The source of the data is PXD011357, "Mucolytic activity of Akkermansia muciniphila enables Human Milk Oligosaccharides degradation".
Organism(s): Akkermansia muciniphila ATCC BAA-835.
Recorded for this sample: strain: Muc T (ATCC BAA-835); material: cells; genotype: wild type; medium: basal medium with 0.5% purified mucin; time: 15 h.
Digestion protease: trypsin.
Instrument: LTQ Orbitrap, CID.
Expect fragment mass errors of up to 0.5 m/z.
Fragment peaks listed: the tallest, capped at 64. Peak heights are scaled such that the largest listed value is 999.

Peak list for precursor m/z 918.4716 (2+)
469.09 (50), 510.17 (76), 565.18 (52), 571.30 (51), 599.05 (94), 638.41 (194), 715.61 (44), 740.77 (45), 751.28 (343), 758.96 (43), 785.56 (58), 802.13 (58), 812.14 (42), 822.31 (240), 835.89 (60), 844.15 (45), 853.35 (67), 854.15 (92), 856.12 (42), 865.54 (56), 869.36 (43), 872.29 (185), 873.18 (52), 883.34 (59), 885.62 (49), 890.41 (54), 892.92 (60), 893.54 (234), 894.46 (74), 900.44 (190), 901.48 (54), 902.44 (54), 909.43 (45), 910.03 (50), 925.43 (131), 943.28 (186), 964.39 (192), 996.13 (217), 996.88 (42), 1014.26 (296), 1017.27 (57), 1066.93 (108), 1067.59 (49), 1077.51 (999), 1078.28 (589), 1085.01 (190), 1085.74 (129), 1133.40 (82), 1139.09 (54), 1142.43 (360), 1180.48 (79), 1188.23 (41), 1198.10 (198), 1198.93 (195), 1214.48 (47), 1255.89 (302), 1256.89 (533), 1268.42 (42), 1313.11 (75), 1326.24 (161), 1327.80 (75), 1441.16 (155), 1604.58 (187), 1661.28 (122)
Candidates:
1. LSASASEILAAALQDYGR (90%)
Formula: C79H130N22O28; Error: -7.5 ppm; Intensity explained: 42%; Backbone bonds with an ion: 8 of 17; Source protein: Carboxyl-terminal protease (Amuc_1631, B2UM07); Residues: 483-500; Species: Akkermansia muciniphila; Measured neutral mass: 1834.929 Da
What each peak is:
510.17 y4
638.41 y5
751.28 y6
822.31 y7
872.29 b9
873.18 b9+i
893.54 y8
894.46 y8+i
909.43 p-H2O^2
925.43 b10-H2O
943.28 b10
964.39 y9
1014.26 b11
1067.59 b12-H2O
1077.51 y10
1085.74 b12
1180.48 b13-H2O
1604.58 b16